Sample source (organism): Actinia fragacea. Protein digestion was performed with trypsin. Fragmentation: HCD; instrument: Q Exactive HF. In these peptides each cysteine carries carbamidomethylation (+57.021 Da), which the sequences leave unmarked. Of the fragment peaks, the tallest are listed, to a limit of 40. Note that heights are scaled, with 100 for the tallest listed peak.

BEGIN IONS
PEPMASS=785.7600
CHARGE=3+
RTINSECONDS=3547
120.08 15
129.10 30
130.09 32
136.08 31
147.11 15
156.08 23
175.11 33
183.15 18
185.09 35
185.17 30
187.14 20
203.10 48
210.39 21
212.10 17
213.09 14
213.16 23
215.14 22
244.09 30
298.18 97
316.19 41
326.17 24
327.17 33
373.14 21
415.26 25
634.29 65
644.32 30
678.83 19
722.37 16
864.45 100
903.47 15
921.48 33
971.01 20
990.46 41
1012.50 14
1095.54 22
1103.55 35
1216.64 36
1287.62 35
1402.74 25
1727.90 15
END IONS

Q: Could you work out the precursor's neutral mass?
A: The calculation (m/z − 1.00728) × 3 returns 2354.258 Da.

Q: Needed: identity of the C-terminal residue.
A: Lysine (K).

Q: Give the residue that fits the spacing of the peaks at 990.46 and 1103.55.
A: The residue mass of leucine or isoleucine (L/I) is 113.08, which matches the gap of 113.09.

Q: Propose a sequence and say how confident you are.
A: {"TTIVVNPN(+0.98)LSVLINNKPCTEK": "very likely"}

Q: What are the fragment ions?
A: 147.11 = y1, 634.29 = y5, 990.46 = y8, 1103.55 = y9, 1216.64 = y10, 1402.74 = y12, 1727.90 = y15, 864.45 = y15++, 921.48 = y16++, 971.01 = y17++, 203.10 = b2, 316.19 = b3, 415.26 = b4, 129.10 = y1-H2O, 130.09 = y1-NH3, 185.09 = b2-H2O, 298.18 = b3-H2O, 175.11 = a2, 185.17 = int IV-CO, 187.14 = int TI-CO, 212.10 = int NP, 213.09 = int PN(+0.98), 213.16 = int IV, 215.14 = int TI, 326.17 = int PN(+0.98)L

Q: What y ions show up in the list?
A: y1, y5, y8, y9, y10, y12, y15, y16 and y17.

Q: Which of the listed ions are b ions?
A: b2, b3 and b4.

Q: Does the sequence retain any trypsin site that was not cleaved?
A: Missed sites: 0.